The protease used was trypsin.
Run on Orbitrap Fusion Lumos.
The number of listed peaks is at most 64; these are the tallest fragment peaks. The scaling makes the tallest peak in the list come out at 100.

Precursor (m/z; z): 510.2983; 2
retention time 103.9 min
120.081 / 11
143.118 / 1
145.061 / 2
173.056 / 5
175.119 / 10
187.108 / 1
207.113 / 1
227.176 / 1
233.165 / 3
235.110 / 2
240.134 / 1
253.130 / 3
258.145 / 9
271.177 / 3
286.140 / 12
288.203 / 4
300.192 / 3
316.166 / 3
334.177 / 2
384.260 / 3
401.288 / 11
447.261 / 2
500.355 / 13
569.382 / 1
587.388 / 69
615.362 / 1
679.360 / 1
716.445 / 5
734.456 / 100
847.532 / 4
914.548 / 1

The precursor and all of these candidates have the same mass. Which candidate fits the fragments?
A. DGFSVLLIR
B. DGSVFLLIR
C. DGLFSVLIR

C, DGLFSVLIR. Count of matched b and y ions: 5 for A, 5 for B and 8 for C.

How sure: confident
Identified fragments:
| m/z | ion |
|---|---|
| 120.081 | imm. F |
| 145.061 | a2 |
| 173.056 | b2 |
| 175.119 | y1 |
| 187.108 | SV internal |
| 207.113 | FS-CO internal |
| 227.176 | LI internal |
| 235.110 | FS internal |
| 258.145 | a3 |
| 271.177 | y2-NH3 |
| 286.140 | b3 |
| 288.203 | y2 |
| 300.192 | SVL internal |
| 316.166 | FSV-H2O internal |
| 334.177 | FSV internal |
| 384.260 | y3-NH3 |
| 401.288 | y3 |
| 447.261 | LFSV internal |
| 500.355 | y4 |
| 569.382 | y5-H2O |
| 587.388 | y5 |
| 716.445 | y6-H2O |
| 734.456 | y6 |